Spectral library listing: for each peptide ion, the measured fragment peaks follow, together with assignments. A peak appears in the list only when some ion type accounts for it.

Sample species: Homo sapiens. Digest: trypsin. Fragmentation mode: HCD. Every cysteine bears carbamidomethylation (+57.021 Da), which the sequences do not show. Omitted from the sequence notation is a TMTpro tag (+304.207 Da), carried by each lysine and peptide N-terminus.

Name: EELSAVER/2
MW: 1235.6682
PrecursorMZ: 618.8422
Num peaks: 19
112.087 8 immonium R-NH3
158.092 9 y1-NH3
175.119 100 y1
287.135 12 y2-NH3
304.161 11 y2
434.258 13 b1
474.266 7 y4
561.298 7 y5
563.301 22 b2
609.835 6 p-H2O++
674.381 32 y6
676.386 20 b3
745.407 18 b4-H2O
763.417 31 b4
803.424 30 y7
806.461 6 a5
816.443 10 b5-H2O
834.454 41 b5
933.526 16 b6
Probability correct: 99%

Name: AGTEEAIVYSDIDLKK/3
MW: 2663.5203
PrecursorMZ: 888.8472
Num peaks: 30
136.075 21 immonium Y
305.215 29 tag ion
348.257 9 a1
376.252 30 b1
433.274 11 b2
451.320 44 y1
498.857 29 y3++
534.321 14 b3
556.371 8 y4++
612.912 19 y5++
663.362 30 b4
713.942 9 y7++
792.405 53 b5
795.473 9 y8++
845.006 7 y9++
863.442 100 b6
883.623 18 y2
948.532 8 a7
976.526 73 b7
996.705 19 y3
1075.594 48 b8
1111.737 19 y4
1224.818 10 y5
1238.666 14 b9
1339.850 10 y6
1426.874 20 y7
1440.714 16 b11
1589.941 23 y8
1668.826 12 b13
1689.003 12 y9
Probability correct: 99%

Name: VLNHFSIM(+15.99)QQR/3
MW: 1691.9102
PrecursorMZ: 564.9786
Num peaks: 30
110.071 100 immonium H
120.081 16 immonium F
175.119 8 y1
257.139 3 internal HF-CO
285.135 2 internal HF
286.151 3 y2-NH3
305.215 4 tag ion
376.226 5 b4-NH3++
376.289 5 a1
384.739 11 b4++
404.284 17 b1
414.209 5 y3-NH3
431.235 4 y3
492.784 3 b6-H2O++
501.789 3 b6++
514.273 8 y4-CH4SO
517.368 14 b2
578.270 3 y4
603.417 5 a3
627.356 8 y5-CH4SO
631.411 57 b3
714.388 43 y6-CH4SO
751.443 4 b4-NH3
768.471 3 b4
778.387 10 y6
861.457 25 y7-CH4SO
925.453 5 y7
998.515 3 y8-CH4SO
1112.558 3 y9-CH4SO
1225.645 2 y10-CH4SO
Probability correct: 99%

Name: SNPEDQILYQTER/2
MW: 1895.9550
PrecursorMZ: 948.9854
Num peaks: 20
175.119 82 y1
305.215 25 tag ion
342.128 18 internal PED
392.247 51 b1
405.209 16 y3
470.187 17 internal PEDQ
478.295 20 a2
506.290 68 b2
696.327 24 y5
732.387 17 b4
809.412 21 y6
810.415 22 y6 isotope
847.411 43 b5
975.468 32 b6
976.471 36 b6 isotope
1033.536 23 y8-NH3
1050.554 100 y8
1088.549 18 b7
1165.580 21 y9
1391.672 31 y11
Probability correct: 99%